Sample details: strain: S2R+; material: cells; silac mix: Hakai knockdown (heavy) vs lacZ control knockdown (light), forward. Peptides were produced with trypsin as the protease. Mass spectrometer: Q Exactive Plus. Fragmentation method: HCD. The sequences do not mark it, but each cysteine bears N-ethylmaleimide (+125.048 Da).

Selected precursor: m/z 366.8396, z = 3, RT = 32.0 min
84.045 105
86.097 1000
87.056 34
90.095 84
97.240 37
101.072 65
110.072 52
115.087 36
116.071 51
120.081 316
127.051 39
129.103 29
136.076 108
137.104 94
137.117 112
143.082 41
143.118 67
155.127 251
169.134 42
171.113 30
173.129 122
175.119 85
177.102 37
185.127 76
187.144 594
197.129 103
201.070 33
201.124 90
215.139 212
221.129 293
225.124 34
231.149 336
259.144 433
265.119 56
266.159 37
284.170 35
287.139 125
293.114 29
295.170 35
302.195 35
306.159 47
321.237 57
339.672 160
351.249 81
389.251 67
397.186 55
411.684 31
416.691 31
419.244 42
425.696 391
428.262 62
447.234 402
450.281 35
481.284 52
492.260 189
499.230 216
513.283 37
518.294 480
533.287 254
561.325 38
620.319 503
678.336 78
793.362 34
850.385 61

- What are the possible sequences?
  * TFGDCEK[Label:13C(6)15N(2)]R[Label:13C(6)15N(4)] | 0.99

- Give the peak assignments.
  84.045 (Imm-E-H2O), 120.081 (Imm-F), 185.127 (y_1), 221.129 (a_2), 321.237 (y_2), 339.672 (y_4(2+)), 397.186 (y_5(2+)), 416.691 (y_6-H2O(2+)), 425.696 (y_6(2+)), 450.281 (y_3), 499.230 (y_7(2+)), 678.336 (y_4), 793.362 (y_5), 850.385 (y_6)

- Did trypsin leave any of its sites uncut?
  None present.

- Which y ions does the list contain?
  y1, y2, y3, y4, y5, y6 and y7.